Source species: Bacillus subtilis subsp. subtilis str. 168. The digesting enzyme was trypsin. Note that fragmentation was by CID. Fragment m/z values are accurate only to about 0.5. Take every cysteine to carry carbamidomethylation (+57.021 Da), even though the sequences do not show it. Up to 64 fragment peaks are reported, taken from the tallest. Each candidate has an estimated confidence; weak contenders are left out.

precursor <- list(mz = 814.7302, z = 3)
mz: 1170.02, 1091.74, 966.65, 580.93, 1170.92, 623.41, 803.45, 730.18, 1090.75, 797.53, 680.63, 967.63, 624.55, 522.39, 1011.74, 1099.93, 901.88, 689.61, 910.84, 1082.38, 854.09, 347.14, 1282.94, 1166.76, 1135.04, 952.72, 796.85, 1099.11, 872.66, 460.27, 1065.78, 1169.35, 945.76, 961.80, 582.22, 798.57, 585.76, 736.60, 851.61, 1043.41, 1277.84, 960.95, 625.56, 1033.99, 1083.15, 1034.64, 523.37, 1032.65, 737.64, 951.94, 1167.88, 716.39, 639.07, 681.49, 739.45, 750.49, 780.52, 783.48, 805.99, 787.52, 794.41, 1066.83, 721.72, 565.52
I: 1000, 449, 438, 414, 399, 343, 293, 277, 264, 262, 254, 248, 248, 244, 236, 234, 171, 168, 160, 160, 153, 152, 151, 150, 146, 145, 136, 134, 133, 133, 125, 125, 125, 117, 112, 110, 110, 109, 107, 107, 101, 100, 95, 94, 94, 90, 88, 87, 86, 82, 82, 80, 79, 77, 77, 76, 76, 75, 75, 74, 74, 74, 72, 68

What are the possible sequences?
NFCSQLEHIFTVDDLTYLAR, confident

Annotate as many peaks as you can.
y4 (522.39) | y4+i (523.37) | b9(2+) (565.52) | y5 (623.41) | b10(2+) (639.07) | b11-H2O(2+) (680.63) | b11(2+) (689.61) | b12-H2O(2+) (730.18) | y6 (736.60) | b6 (750.49) | b13-H2O(2+) (787.52) | b13(2+) (796.85) | y7 (851.61) | b14(2+) (854.09) | b15(2+) (910.84) | b16(2+) (960.95) | y8 (966.65) | y9 (1065.78) | y9+i (1066.83) | b18(2+) (1099.11) | y10 (1166.76) | y10+i (1167.88)